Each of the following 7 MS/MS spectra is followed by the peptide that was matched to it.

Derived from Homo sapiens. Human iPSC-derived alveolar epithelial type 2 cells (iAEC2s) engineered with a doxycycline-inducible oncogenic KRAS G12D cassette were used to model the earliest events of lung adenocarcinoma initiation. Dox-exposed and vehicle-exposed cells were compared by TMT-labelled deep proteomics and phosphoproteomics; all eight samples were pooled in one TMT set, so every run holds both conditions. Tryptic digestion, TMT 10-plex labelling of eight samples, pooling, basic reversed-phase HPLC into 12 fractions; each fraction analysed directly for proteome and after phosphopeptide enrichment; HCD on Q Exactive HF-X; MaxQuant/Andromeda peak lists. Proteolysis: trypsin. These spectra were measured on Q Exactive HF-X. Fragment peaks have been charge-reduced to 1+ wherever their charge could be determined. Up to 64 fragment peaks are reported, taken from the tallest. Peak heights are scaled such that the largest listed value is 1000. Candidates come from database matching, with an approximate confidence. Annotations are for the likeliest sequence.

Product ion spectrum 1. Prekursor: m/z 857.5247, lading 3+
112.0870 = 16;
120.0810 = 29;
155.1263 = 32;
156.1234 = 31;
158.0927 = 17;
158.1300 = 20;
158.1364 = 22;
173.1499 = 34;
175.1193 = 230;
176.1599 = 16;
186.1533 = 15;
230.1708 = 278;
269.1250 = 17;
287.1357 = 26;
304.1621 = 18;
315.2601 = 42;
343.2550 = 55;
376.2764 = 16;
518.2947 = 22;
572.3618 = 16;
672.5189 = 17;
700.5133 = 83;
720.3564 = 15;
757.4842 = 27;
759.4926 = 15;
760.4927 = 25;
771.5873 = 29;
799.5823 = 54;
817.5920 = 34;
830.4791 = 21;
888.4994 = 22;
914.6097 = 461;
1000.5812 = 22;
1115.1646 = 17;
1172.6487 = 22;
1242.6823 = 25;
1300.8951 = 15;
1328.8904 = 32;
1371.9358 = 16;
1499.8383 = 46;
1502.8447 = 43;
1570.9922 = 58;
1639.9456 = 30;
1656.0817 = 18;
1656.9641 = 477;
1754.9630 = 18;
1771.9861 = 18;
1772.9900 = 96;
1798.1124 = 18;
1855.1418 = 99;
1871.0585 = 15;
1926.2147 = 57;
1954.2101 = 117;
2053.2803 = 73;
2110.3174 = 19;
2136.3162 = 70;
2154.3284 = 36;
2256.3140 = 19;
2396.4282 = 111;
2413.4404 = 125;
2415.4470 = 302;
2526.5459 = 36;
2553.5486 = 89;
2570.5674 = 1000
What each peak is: 112.0870 R-17 immonium | 158.0927 y1-17 | 175.1193 y1 | 230.1708 tag ion | 287.1357 y2-17 | 304.1621 y2 | 315.2601 a1 | 343.2550 b1 | 518.2947 y4 | 572.3618 int K[+229.1629]VN[+0.9840] | 672.5189 a2 | 700.5133 b2 | 771.5873 a3 | 799.5823 b3 | 830.4791 y8 | 914.6097 b4 | 1000.5812 y10 | 1242.6823 y13 | 1300.8951 a6 | 1328.8904 b6 | 1570.9922 b9 | 1639.9456 y15-17 | 1656.9641 y15 | 1754.9630 y16-17 | 1771.9861 y16 | 1798.1124 b12 | 1855.1418 b13 | 1871.0585 y17 | 1926.2147 a14 | 1954.2101 b14 | 2053.2803 b15 | 2136.3162 b16-18 | 2154.3284 b16 | 2570.5674 p
Sequence: [+229.1629]-IK[+229.1629]VN[+0.9840]GK[+229.1629]AGNLGGGVVTIER
Conf.: firm, 99%
Formula: C105[13C]12H203N28[15N]3O32
Theoretical neutral mass: 2569.5524 Da
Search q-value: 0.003
Protein match: Large ribosomal subunit protein eL22 (RPL22, P35268)
Protein positions: 47-65

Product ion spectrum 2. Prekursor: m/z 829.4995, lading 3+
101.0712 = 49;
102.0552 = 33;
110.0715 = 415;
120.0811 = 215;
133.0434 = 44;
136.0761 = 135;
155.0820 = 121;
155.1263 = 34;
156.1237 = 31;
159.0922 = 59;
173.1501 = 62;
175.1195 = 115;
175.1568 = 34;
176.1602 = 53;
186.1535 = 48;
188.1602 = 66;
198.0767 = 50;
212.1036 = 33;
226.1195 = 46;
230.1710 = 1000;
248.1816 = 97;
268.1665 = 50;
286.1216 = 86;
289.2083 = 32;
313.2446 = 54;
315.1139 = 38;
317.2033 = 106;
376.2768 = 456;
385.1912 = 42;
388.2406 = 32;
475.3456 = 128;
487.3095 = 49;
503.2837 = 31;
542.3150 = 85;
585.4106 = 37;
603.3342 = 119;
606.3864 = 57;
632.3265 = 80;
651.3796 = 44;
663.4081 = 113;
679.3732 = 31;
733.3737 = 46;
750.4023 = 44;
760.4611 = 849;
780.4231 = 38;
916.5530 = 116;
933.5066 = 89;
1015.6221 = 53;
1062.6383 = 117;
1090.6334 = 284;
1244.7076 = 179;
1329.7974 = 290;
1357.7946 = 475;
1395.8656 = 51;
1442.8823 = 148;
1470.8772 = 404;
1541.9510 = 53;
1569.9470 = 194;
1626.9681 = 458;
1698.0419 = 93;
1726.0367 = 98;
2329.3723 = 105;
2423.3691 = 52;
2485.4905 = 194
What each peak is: 102.0552 E immonium | 155.0820 int PG | 159.0922 W immonium | 230.1710 tag ion | 268.1665 int PGL | 286.1216 int PGM | 289.2083 a1 | 317.2033 b1 | 376.2768 y1 | 385.1912 int VPGM | 475.3456 y2 | 503.2837 b2 | 606.3864 y3 | 632.3265 b3 | 663.4081 y4 | 733.3737 b4 | 760.4611 y5 | 916.5530 y7 | 1015.6221 y8 | 1062.6383 a5 | 1090.6334 b5 | 1244.7076 b7 | 1329.7974 a8 | 1357.7946 b8 | 1395.8656 y12 | 1442.8823 a9 | 1470.8772 b9 | 1541.9510 a10 | 1569.9470 b10 | 1626.9681 b11 | 1698.0419 a12 | 1726.0367 b12 | 2485.4905 p
Sequence: [+229.1629]-SWETK[+229.1629]PGLLVGVPGMVK[+229.1629] as its M+1 isotope
Conf.: firm, 99%
Formula: C107[13C]12H196N23[15N]3O28S
Theoretical neutral mass: 2484.4747 Da
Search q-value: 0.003
Protein match: Glutathione hydrolase 7 (GGT7, Q9UJ14)
Protein positions: 221-237

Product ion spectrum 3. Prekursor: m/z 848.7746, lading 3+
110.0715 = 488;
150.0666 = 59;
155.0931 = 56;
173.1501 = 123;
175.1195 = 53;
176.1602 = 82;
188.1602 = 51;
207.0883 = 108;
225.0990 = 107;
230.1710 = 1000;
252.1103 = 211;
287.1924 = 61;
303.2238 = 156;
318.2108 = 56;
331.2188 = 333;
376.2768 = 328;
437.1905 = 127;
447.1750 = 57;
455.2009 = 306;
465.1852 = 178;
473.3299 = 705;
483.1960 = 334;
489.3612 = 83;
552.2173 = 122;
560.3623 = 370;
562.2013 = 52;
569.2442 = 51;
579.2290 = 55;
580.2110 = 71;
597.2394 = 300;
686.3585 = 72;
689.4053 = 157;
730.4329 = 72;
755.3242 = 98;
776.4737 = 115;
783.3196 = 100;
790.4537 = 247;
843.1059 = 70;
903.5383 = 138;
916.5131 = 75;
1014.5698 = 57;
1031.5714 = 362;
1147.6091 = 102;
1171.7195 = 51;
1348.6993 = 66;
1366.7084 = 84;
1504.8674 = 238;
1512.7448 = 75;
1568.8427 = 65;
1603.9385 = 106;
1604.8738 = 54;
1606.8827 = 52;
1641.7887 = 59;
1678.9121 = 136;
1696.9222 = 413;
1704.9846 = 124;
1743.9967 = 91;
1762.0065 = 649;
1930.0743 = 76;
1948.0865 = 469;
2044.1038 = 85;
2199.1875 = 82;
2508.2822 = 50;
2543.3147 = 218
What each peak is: 110.0715 H immonium | 207.0883 int SH-18 | 225.0990 int SH | 230.1710 tag ion | 252.1103 int HN | 376.2768 y1 | 455.2009 a6 | 465.1852 b6-18 | 473.3299 y2 | 483.1960 b6 | 560.3623 y3 | 569.2442 a7 | 579.2290 b7-18 | 580.2110 b7-17 | 597.2394 b7 | 689.4053 y4 | 755.3242 a8 | 783.3196 b8 | 790.4537 y5 | 843.1059 p-17^3 | 903.5383 y6 | 1014.5698 y7-18 | 1031.5714 y14^2 | 1147.6091 y8 | 1504.8674 y9 | 1512.7448 b13 | 1603.9385 y10 | 1641.7887 b14 | 1704.9846 y11 | 1743.9967 y12-18 | 1762.0065 y12 | 1930.0743 y13-18 | 1948.0865 y13 | 2044.1038 y14-18 | 2199.1875 y15
Sequence: GGSGSHNWGTVK[+229.1629]DELTESPK[+229.1629]
Conf.: firm, 99%
Formula: C104[13C]8H176N28[15N]2O37
Theoretical neutral mass: 2543.3022 Da
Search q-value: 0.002
Protein match: SERPINE1 mRNA-binding protein 1 (SERBP1, Q8NC51)
Protein positions: 217-236

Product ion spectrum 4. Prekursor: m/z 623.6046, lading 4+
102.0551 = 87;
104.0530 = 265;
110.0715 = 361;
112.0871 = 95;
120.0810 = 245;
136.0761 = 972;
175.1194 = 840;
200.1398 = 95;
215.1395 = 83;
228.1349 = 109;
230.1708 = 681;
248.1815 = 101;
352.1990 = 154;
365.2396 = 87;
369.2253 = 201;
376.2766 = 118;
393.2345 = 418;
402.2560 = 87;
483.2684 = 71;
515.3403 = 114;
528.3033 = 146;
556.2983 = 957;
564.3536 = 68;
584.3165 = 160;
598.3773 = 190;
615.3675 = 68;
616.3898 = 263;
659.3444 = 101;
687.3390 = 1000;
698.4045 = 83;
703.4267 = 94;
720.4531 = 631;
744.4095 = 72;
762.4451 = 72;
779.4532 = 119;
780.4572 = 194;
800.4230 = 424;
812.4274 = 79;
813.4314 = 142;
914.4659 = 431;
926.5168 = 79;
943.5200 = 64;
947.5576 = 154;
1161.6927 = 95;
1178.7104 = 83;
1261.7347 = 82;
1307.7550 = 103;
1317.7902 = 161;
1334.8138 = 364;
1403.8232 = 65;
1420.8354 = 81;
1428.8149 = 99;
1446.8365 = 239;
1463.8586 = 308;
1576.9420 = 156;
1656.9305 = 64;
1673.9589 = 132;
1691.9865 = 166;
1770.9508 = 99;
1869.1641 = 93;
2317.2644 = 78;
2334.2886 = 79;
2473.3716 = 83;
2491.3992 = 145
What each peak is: 102.0551 E immonium | 104.0530 M immonium | 112.0871 R-17 immonium | 136.0761 Y immonium | 175.1194 y1 | 200.1398 int LN-28 | 228.1349 int LN | 230.1708 tag ion | 365.2396 a1 | 393.2345 b1 | 528.3033 a2 | 556.2983 b2 | 615.3675 int AAK[+229.1629]D | 659.3444 a3 | 687.3390 b3 | 703.4267 y5-17 | 720.4531 y5 | 780.4572 y11-17^2 | 800.4230 b4 | 914.4659 b5 | 1317.7902 y9-17 | 1334.8138 y9 | 1446.8365 y10-17 | 1463.8586 y10 | 1576.9420 y11 | 1673.9589 y12-17 | 1770.9508 b11
Sequence: [+229.1629]-YYMLNIEAAK[+229.1629]DLLYRR as its M+1 isotope
Conf.: firm, 99%
Formula: C109[13C]8H186N26[15N]2O29S
Theoretical neutral mass: 2489.3870 Da
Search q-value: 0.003
Protein match: Sorting nexin-5 (SNX5, Q9Y5X3)
Protein positions: 297-312

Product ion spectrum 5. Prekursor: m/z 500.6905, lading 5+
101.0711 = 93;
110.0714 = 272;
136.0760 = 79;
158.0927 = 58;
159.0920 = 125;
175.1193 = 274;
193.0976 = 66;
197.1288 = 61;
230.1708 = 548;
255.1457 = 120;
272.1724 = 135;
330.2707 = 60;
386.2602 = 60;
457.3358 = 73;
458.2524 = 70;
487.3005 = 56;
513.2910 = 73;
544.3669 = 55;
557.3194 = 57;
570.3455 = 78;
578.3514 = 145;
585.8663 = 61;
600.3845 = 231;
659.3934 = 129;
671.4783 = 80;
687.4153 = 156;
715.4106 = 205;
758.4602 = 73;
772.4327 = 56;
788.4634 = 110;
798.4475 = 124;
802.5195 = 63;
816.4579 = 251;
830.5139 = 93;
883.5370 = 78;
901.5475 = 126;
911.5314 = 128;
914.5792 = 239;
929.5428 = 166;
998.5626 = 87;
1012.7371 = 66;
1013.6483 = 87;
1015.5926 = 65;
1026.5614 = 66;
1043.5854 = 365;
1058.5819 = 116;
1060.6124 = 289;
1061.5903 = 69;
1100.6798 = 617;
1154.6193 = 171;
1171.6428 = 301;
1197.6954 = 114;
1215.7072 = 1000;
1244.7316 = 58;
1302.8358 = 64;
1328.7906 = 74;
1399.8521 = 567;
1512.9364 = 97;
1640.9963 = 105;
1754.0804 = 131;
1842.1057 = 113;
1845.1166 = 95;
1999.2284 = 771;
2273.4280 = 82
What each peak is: 101.0711 Q immonium | 110.0714 H immonium | 136.0760 Y immonium | 158.0927 y1-17 | 159.0920 W immonium | 175.1193 y1 | 193.0976 a2 | 230.1708 tag ion | 255.1457 y2-17 | 272.1724 y2 | 457.3358 int VK[+229.1629] | 458.2524 y3 | 513.2910 b7-18^2 | 544.3669 int SVK[+229.1629] | 557.3194 y4 | 578.3514 b3 | 659.3934 int DSVK[+229.1629] | 687.4153 a4 | 715.4106 b4 | 788.4634 a5 | 798.4475 b5-18 | 816.4579 b5 | 901.5475 a6 | 911.5314 b6-18 | 914.5792 y5 | 929.5428 b6 | 1013.6483 y6 | 1015.5926 a7 | 1026.5614 b7-17 | 1043.5854 b7 | 1100.6798 y7 | 1154.6193 b8-17 | 1171.6428 b8 | 1197.6954 y8-18 | 1215.7072 y8 | 1328.7906 y9
Sequence: GYK[+229.1629]HTLNQIDSVK[+229.1629]VWPR
Conf.: firm, 99%
Formula: C109[13C]8H185N29[15N]2O29
Theoretical neutral mass: 2498.4164 Da
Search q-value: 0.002
Protein match: Alpha-2-HS-glycoprotein (AHSG, P12763)
Protein positions: 55-71

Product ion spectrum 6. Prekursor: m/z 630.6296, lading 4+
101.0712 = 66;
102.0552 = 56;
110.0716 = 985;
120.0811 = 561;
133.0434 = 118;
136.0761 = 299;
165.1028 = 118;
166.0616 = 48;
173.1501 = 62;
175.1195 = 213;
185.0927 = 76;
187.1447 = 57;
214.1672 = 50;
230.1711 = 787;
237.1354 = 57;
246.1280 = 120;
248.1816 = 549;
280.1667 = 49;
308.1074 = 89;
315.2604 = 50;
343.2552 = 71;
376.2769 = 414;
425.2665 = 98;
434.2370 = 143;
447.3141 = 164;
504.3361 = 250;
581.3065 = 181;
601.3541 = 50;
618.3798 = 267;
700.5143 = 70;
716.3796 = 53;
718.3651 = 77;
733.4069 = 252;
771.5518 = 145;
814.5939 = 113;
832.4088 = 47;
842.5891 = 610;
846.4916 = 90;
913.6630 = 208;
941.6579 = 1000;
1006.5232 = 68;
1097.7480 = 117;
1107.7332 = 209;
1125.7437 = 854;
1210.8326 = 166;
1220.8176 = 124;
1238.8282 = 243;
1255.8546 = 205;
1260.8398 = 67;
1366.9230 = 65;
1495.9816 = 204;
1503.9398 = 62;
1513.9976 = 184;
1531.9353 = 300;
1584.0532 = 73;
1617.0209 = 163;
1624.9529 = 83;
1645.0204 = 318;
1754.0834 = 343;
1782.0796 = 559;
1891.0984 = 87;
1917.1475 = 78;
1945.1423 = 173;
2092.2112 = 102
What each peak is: 120.0811 F immonium | 133.0434 C(cam) immonium | 230.1711 tag ion | 376.2769 y1 | 447.3141 y2 | 504.3361 y3 | 601.3541 y4-17 | 618.3798 y4 | 716.3796 y5-17 | 733.4069 y5 | 846.4916 y6 | 1006.5232 y7 | 1366.9230 b9 | 1495.9816 b10-18 | 1513.9976 b10
Sequence: IK[+229.1629]AAVPSIK[+229.1629]FC[+57.0215]LDNGAK[+229.1629]
Conf.: firm, 99%
Formula: C106[13C]12H198N25[15N]3O29S
Theoretical neutral mass: 2518.4914 Da
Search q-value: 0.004
Protein match: Phosphoglycerate kinase 1 (PGK1, P00558)
Protein positions: 40-56

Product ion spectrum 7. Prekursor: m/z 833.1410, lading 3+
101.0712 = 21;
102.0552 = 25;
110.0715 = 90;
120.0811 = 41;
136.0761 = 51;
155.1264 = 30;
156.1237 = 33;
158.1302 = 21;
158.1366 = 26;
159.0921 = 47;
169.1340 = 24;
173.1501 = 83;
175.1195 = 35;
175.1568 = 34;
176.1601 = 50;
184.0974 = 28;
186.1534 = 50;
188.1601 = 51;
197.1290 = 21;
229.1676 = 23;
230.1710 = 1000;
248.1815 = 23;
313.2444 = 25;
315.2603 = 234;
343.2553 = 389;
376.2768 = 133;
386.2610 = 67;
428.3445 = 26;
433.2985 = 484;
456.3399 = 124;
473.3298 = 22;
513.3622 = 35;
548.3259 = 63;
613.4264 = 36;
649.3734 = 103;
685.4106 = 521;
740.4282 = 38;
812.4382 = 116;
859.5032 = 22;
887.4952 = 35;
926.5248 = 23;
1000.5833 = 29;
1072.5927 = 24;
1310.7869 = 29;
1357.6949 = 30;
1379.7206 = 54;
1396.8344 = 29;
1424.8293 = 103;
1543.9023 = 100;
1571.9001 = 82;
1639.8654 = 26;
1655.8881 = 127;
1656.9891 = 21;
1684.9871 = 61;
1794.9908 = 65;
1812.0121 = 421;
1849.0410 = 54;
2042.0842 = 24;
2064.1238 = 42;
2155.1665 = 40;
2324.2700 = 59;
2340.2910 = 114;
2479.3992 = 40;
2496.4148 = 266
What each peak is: 120.0811 F immonium | 136.0761 Y immonium | 230.1710 tag ion | 315.2603 a1 | 343.2553 b1 | 376.2768 y1 | 428.3445 a2 | 433.2985 y2 | 456.3399 b2 | 513.3622 b3 | 548.3259 y3 | 649.3734 y4 | 685.4106 b5 | 740.4282 int PK[+229.1629]GNN | 812.4382 y5 | 887.4952 int PK[+229.1629]GNNF | 1072.5927 y7 | 1310.7869 b9 | 1357.6949 y10 | 1396.8344 a10 | 1424.8293 b10 | 1543.9023 a11 | 1571.9001 b11 | 1656.9891 a12 | 1684.9871 b12 | 1794.9908 y12-17 | 1812.0121 y12 | 2064.1238 b15 | 2496.4148 p
Sequence: [+229.1629]-IIGGDPK[+229.1629]GNNFLYTN[+0.9840]GK[+229.1629] as its M+1 isotope
Conf.: good, 90%
Formula: C105[13C]12H185N24[15N]3O32
Theoretical neutral mass: 2495.3993 Da
Protein match: WD repeat-containing protein 1 (WDR1, O75083)
Protein positions: 22-38